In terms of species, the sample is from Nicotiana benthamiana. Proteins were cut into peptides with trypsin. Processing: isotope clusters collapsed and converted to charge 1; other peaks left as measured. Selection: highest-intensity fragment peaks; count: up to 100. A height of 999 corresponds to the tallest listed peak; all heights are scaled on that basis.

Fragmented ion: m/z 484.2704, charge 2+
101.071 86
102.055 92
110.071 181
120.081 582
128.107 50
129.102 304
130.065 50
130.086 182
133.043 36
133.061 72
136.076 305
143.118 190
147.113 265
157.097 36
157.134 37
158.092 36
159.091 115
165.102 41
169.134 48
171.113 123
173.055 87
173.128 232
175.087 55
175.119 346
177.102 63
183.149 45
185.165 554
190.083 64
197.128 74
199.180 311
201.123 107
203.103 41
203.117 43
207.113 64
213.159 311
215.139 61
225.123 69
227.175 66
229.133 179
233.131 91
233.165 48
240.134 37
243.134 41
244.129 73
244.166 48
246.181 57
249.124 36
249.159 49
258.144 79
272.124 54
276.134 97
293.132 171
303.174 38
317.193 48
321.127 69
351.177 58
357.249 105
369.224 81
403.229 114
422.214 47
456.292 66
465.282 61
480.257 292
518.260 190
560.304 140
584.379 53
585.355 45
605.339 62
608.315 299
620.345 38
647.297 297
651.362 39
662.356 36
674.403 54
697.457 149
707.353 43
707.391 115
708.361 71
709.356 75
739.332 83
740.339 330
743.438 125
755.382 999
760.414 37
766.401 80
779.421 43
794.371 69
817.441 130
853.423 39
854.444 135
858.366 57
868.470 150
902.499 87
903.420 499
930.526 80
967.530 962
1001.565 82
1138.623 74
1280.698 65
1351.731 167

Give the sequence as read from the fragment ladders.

The precursor ion at m/z 484.2704 carries charge 2+, so its neutral mass is 966.526 Da.

Take water plus a proton (19.018) as the start and read the y series from the C-terminus:
y1 175.119: +156.101 = R
y3 317.193: +142.074 = maybe A + A
y4 480.257: +163.064 = Y
y5 608.315: +128.058 = Q
y6 755.382: +147.067 = F
y7 868.470: +113.088 = L/I
Remainder from the last y ion to MH+: 99.06 = V

Reading, N- to C-terminus: VLFQY<gap 142.074>R (unresolved stretches are given as masses). Read L as L or I.

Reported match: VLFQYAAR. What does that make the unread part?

Gap 142.074 -> AA (142.074)
Whole peptide: calculated 966.529 Da, measured 966.526.

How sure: very strong
Fragment ions: 101.071 is Imm-Q, 120.081 is Imm-F, 136.076 is Imm-Y, 158.092 is y1-NH3, 175.119 is y1, 185.165 is a2, 213.159 is b2, 317.193 is y3, 480.257 is y4, 608.315 is y5, 755.382 is y6, 868.470 is y7, 967.530 is precursor